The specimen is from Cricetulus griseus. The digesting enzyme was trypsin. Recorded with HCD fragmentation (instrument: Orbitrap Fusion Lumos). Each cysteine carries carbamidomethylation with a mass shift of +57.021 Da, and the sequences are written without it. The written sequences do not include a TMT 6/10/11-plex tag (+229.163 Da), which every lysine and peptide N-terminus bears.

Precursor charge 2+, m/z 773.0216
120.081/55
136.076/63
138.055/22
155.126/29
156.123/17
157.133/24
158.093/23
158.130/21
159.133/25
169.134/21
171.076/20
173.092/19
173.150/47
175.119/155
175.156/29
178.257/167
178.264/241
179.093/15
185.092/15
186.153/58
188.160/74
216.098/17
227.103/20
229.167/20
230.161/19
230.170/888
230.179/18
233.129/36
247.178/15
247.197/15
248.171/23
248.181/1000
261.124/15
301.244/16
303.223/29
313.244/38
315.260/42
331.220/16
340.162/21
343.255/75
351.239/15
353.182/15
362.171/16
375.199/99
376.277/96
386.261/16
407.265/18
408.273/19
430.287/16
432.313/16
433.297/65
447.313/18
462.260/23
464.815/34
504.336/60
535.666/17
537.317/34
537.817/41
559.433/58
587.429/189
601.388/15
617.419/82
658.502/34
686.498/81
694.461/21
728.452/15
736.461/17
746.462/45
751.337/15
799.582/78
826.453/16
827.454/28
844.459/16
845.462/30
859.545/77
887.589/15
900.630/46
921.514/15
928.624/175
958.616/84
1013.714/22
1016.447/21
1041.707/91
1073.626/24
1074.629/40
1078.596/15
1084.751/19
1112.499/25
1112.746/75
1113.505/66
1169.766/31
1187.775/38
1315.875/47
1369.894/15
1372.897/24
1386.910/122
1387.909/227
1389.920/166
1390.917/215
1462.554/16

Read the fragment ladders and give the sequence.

The precursor's neutral mass is 1544.029 Da, given m/z 773.0216 and charge 2+.

Series: y; read from: C-terminus; start: water plus a proton (19.018):
y1 376.277: +357.259 = K(+229.16)
y2 433.297: +57.020 = G
y3 504.336: +71.039 = A
y4 617.419: +113.083 = L/I
y5 746.462: +129.043 = E
y6 859.545: +113.083 = L/I
y7 958.616: +99.071 = V
From the final y ion to the full peptide (MH+): 586.42 = K(+229.16) with the terminal +229.16

b ions: N-terminus first, starting mass one proton (1.007):
b1 587.429: +586.422 = K(+229.16) with the terminal +229.16
b2 686.498: +99.069 = V
b3 799.582: +113.084 = L/I
b4 928.624: +129.042 = E
b5 1041.707: +113.083 = L/I
b6 1112.746: +71.039 = A
b7 1169.766: +57.020 = G
Taking water and the last b ion from MH+ leaves 357.26 = K(+229.16)

The matched peptide is KVLELAGK, calculated mass 1544.027 Da. The ladders do not distinguish L from I.

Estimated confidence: near certain
Peak identities:
tag ion: 230.170
y(1): 376.277
y(2): 433.297
b(4)++: 464.815
y(3): 504.336
a(1): 559.433
b(1): 587.429
y(4): 617.419
a(2): 658.502
b(2): 686.498
y(5)-H2O: 728.452
y(5): 746.462
b(3): 799.582
y(6): 859.545
a(4): 900.630
b(4): 928.624
y(7): 958.616
a(5): 1013.714
b(5): 1041.707
a(6): 1084.751
b(6): 1112.746
b(7): 1169.766